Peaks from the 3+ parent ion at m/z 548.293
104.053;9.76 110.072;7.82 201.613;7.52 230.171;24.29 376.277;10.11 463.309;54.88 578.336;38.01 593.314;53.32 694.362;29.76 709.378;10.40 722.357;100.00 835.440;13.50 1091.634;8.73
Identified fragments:
- 104.05: imm M
- 230.17: intact tag
- 376.28: y_1
- 463.31: y_2
- 578.34: y_3
- 593.31: b_3
- 694.36: a_4
- 709.38: y_4
- 722.36: b_4
- 835.44: b_5
Peptide candidates:
1. [TMT6plex]-TFDEIVMDSK[TMT6plex] (99%)
Modifications: a TMT 6/10/11-plex tag on the N-terminus and a TMT 6/10/11-plex tag on K10
Theoretical neutral mass: 1641.8690 Da
Bonds covered: 7 of 9
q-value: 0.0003
Species: Danio rerio
Residues whose order the peaks leave open: T1-D3

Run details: Origin (species): Danio rerio. Sample details: material: liver; time: 21 days exposure. For digestion, trypsin was used. The data come from Q Exactive.